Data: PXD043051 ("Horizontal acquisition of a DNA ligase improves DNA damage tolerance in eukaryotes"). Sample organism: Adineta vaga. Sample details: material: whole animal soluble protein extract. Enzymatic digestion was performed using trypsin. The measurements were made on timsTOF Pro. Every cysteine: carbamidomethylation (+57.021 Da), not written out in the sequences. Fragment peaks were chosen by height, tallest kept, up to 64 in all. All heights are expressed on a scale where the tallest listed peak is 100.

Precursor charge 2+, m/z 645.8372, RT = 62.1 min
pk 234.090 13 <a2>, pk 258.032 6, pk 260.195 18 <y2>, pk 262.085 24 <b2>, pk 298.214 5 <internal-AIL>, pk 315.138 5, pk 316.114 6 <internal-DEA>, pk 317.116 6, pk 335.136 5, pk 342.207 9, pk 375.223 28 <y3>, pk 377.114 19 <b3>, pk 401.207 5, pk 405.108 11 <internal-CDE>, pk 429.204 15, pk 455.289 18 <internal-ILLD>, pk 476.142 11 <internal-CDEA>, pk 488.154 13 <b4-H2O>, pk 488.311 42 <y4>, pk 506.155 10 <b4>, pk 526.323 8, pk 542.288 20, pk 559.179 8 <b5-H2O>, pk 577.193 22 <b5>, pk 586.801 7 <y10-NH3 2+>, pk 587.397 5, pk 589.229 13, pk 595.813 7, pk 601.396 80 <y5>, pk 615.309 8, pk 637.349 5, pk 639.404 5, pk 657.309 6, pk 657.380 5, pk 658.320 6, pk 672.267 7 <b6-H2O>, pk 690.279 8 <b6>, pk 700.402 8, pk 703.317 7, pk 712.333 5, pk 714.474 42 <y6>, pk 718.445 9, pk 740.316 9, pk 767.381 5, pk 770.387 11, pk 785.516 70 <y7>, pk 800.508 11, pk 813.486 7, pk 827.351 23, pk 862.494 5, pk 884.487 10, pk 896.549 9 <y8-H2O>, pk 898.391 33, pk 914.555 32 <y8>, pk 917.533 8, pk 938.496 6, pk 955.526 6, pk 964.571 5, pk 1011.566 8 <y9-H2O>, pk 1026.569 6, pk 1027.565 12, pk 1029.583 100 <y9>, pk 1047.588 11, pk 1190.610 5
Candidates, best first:
1) TCDEAILLDLK (very high)
PTMs: only the fixed ones; Calculated monoisotopic mass: 1289.6537 Da; Matched intensity: 64%; Bond coverage: 8 of 10